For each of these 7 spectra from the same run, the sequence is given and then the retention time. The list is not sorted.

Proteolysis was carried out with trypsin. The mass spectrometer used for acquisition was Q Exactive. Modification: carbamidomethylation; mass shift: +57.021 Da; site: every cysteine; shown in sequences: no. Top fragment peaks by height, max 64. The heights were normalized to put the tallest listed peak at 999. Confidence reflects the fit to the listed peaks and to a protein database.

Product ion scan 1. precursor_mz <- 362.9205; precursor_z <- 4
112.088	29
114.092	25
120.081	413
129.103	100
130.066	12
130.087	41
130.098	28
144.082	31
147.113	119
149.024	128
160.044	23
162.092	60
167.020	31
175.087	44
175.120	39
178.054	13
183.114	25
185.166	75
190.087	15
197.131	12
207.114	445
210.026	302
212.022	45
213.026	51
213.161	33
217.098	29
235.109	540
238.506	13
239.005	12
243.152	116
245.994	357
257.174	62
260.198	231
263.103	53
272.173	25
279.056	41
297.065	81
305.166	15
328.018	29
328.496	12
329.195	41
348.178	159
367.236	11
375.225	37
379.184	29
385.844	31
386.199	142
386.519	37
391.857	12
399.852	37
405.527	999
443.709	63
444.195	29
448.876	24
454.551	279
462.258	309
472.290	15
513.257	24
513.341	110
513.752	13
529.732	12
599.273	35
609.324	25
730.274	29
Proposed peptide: SFGDRDGGGDRGPR
ID confidence: 99%
Peak labels: {"112.09": "imm. R-17", "120.08": "imm. F", "175.12": "y1", "207.11": "a2", "217.10": "b2-18", "235.11": "b2", "243.15": "y4^2", "272.17": "y2", "329.20": "y3", "348.18": "y10^3", "386.20": "y8^2", "386.52": "y11^3", "405.53": "y12^3", "443.71": "y9^2", "454.55": "y13^3", "599.27": "y12-17^2"}
Recorded at 51.2 min

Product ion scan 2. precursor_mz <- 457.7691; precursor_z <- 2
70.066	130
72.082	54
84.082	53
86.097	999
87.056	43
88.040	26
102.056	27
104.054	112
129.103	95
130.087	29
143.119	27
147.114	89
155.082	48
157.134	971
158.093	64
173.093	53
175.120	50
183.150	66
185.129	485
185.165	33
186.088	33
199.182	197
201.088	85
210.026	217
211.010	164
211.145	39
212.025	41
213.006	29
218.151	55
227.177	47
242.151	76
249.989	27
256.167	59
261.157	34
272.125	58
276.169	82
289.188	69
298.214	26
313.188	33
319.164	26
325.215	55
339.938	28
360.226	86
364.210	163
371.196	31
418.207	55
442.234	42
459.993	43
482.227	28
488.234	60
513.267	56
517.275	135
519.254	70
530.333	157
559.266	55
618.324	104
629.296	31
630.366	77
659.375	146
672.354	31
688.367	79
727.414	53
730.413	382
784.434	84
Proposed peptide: ALAEAVAAAK
ID confidence: 99%
Peak labels: {"72.08": "imm. V", "84.08": "imm. K-17", "86.10": "imm. L/I", "102.06": "imm. E", "129.10": "y1-18", "130.09": "y1-17", "147.11": "y1", "157.13": "a2", "173.09": "AE-28 internal", "185.13": "b2", "201.09": "AE internal", "218.15": "y2", "242.15": "AVA internal", "256.17": "b3", "272.13": "AEA internal", "289.19": "y3", "313.19": "AVAA internal", "360.23": "y4", "371.20": "AEAV internal", "530.33": "y6", "659.38": "y7", "730.41": "y8"}
Recorded at 44.4 min

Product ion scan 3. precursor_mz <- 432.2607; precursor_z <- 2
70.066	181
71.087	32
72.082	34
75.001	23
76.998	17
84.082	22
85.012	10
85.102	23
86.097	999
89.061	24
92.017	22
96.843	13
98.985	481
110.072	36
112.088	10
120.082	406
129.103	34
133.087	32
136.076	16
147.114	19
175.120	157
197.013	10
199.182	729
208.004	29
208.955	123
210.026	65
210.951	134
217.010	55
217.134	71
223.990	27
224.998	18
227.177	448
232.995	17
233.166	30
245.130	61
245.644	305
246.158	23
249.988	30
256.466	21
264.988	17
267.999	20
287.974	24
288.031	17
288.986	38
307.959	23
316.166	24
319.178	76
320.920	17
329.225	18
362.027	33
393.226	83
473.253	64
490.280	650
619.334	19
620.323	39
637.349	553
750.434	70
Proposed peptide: LLFPFAR
ID confidence: 99%
Peak labels: {"70.07": "imm. P", "86.10": "imm. L/I", "112.09": "imm. R-17", "120.08": "imm. F", "175.12": "y1", "199.18": "a2", "217.13": "FP-28 internal", "227.18": "b2", "245.13": "FP internal", "245.64": "y4^2", "246.16": "y2", "316.17": "PFA internal", "319.18": "y5^2", "393.23": "y3", "473.25": "y4-17", "490.28": "y4", "620.32": "y5-17", "637.35": "y5", "750.43": "y6"}
Recorded at 100.7 min

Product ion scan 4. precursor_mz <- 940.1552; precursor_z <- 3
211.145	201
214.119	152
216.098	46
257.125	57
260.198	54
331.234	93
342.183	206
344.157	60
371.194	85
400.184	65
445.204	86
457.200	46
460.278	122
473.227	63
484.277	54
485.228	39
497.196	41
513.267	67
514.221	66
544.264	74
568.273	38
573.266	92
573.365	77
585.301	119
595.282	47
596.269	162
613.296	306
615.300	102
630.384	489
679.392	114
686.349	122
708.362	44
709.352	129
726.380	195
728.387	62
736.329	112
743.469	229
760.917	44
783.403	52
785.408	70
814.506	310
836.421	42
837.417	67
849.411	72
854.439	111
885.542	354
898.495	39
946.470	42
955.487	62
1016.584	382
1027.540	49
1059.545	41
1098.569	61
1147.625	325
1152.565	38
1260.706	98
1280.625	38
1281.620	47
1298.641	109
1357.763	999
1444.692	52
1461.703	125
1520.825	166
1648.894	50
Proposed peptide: NVQDGVIGATSQQYPLMMAALGIEAIK
ID confidence: 99%
Peak labels: {"211.15": "PL internal", "214.12": "b2", "216.10": "SQ internal", "257.13": "QQ internal", "260.20": "y2", "331.23": "y3", "342.18": "b3", "344.16": "SQQ internal", "371.19": "GIEA internal", "400.18": "VQDG internal", "445.20": "TSQQ internal", "460.28": "y4", "473.23": "PLMM internal", "497.20": "b5-17", "544.26": "PLMMA internal", "573.37": "y5", "585.30": "a6", "595.28": "b6-18", "596.27": "b6-17", "613.30": "b6", "615.30": "PLMMAA internal", "630.38": "y6", "709.35": "b7-17", "726.38": "b7", "743.47": "y7", "760.92": "y14^2", "783.40": "b8", "814.51": "y8", "836.42": "b9-18", "837.42": "b9-17", "854.44": "b9", "885.54": "y9", "955.49": "b10", "1016.58": "y10", "1147.63": "y11", "1152.57": "b12-18", "1260.71": "y12", "1280.63": "b13-18", "1281.62": "b13-17", "1298.64": "b13", "1357.76": "y13", "1461.70": "b14", "1520.83": "y14", "1648.89": "y15"}
Recorded at 126.5 min

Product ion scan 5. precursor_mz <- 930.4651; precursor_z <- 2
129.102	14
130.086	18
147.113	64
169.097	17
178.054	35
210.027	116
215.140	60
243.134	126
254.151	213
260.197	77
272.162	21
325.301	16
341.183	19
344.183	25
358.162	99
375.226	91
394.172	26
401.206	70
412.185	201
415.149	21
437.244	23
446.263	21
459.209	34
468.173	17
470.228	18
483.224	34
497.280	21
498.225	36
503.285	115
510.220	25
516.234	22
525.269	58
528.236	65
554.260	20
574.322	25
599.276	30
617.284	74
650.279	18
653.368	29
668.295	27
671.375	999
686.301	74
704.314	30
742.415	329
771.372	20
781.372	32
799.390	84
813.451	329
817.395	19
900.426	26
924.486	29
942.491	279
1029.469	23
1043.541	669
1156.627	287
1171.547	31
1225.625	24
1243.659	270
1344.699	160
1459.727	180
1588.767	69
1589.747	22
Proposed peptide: GTLEDTSLTEAAPAGADIK
ID confidence: 99%
Peak labels: {"129.10": "y1-18", "130.09": "y1-17", "147.11": "y1", "169.10": "AP internal", "215.14": "TL internal", "243.13": "LE internal", "254.15": "b3-18", "260.20": "y2", "272.16": "b3", "344.18": "TLE internal", "358.16": "LED internal", "375.23": "y3", "401.21": "b4", "412.19": "PAGAD internal", "446.26": "y4", "459.21": "TLED internal", "498.23": "b5-18", "503.29": "y5", "516.23": "b5", "525.27": "PAGADI internal", "574.32": "y6", "599.28": "b6-18", "617.28": "b6", "653.37": "y7-18", "671.38": "y7", "686.30": "b7-18", "704.31": "b7", "742.42": "y8", "799.39": "b8-18", "813.45": "y9", "817.40": "b8", "900.43": "b9-18", "924.49": "y10-18", "942.49": "y10", "1029.47": "b10-18", "1043.54": "y11", "1156.63": "y12", "1171.55": "b12-18", "1243.66": "y13", "1344.70": "y14", "1459.73": "y15", "1588.77": "y16"}
Recorded at 85.7 min

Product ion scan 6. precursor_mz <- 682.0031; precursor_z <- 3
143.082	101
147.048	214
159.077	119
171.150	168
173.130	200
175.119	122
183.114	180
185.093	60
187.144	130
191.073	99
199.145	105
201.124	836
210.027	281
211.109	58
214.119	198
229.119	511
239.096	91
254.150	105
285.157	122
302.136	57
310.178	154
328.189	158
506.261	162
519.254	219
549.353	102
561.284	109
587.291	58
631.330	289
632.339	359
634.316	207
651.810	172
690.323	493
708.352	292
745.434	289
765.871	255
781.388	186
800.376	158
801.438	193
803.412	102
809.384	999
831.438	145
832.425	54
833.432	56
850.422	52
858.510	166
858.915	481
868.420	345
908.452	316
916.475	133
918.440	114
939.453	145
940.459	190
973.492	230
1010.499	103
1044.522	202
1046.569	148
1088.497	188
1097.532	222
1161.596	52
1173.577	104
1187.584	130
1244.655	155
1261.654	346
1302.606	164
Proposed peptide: EVVVSDIEEAGDHDVFRK
ID confidence: 99%
Peak labels: {"171.15": "VV-28 internal", "199.15": "VV internal", "201.12": "a2", "211.11": "b2-18", "229.12": "b2", "302.14": "VSD internal", "310.18": "b3-18", "328.19": "b3", "549.35": "y4", "587.29": "y10^2", "651.81": "y11^2", "708.35": "y12^2", "765.87": "y13^2", "800.38": "y14-18^2", "801.44": "y6", "809.38": "y14^2", "858.92": "y15^2", "908.45": "y16^2", "916.48": "y7", "940.46": "b17-18^2", "973.49": "y8", "1044.52": "y9", "1173.58": "y10", "1302.61": "y11"}
Recorded at 104.0 min

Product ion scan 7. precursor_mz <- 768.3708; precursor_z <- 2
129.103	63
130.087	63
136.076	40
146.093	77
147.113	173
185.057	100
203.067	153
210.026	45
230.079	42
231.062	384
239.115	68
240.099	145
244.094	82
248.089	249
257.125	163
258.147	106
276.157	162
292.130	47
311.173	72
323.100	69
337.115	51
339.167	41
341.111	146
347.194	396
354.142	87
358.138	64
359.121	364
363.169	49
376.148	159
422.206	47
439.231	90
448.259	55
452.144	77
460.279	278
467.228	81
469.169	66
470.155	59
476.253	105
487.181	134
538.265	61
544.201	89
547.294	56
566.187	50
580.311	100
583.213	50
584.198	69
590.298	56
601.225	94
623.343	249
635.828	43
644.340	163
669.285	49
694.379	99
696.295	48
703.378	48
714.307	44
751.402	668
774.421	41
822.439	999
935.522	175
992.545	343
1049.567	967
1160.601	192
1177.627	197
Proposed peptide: DDQQGGIAGAYLAEK
ID confidence: 99%
Peak labels: {"129.10": "y1-18", "130.09": "y1-17", "136.08": "imm. Y", "147.11": "y1", "203.07": "a2", "231.06": "b2", "244.09": "DQ internal", "257.13": "QQ internal", "258.15": "y2-18", "276.16": "y2", "292.13": "GAY internal", "341.11": "b3-18", "347.19": "y3", "359.12": "b3", "363.17": "AGAY internal", "460.28": "y4", "469.17": "b4-18", "470.16": "b4-17", "487.18": "b4", "544.20": "b5", "580.31": "y12-18^2", "583.21": "b6-18", "584.20": "b6-17", "601.23": "b6", "623.34": "y5", "644.34": "y13-18^2", "694.38": "y6", "696.30": "b7-18", "714.31": "b7", "751.40": "y7", "822.44": "y8", "935.52": "y9", "992.55": "y10", "1049.57": "y11", "1160.60": "y12-17", "1177.63": "y12"}
Recorded at 86.0 min